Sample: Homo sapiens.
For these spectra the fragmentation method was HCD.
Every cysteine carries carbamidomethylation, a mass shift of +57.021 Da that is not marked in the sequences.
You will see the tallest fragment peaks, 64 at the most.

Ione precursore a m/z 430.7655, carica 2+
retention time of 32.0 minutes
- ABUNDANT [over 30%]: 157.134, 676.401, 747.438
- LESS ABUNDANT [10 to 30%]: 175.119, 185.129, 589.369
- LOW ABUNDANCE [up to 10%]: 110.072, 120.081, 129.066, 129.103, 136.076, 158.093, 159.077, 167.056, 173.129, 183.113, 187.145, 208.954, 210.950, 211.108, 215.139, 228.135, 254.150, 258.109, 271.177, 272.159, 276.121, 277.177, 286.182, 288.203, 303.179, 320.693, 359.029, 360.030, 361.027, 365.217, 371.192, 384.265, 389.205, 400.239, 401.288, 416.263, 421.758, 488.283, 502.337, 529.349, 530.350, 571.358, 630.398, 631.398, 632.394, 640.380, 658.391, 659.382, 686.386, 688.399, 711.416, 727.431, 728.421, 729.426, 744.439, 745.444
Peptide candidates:
1. LASSTIIR	50%
2. LASSTLLR	50%
The sequence fits with Ile and with Leu.
Precursor neutral mass: 859.516 Da
Fragment assignments, taking the likeliest candidate:
* 175.119 = y(1)
* 288.203 = y(2)
* 401.288 = y(3)
* 502.337 = y(4)
* 589.369 = y(5)
* 676.401 = y(6)
* 747.438 = y(7)
* 185.129 = b(2)
* 272.159 = b(3)
* 158.093 = y(1)-NH3
* 271.177 = y(2)-NH3
* 384.265 = y(3)-NH3
* 571.358 = y(5)-H2O
* 286.182 = y(5)-H2O^2
* 658.391 = y(6)-H2O
* 729.426 = y(7)-H2O
* 365.217 = y(7)-H2O^2
* 254.150 = b(3)-H2O
* 157.134 = a(2)
* 421.758 = parent-H2O^2
* 159.077 = int. AS
* 187.145 = int. TI-CO
* 215.139 = int. TI
* 258.109 = int. SST-H2O
* 276.121 = int. SST
* 389.205 = int. SSTI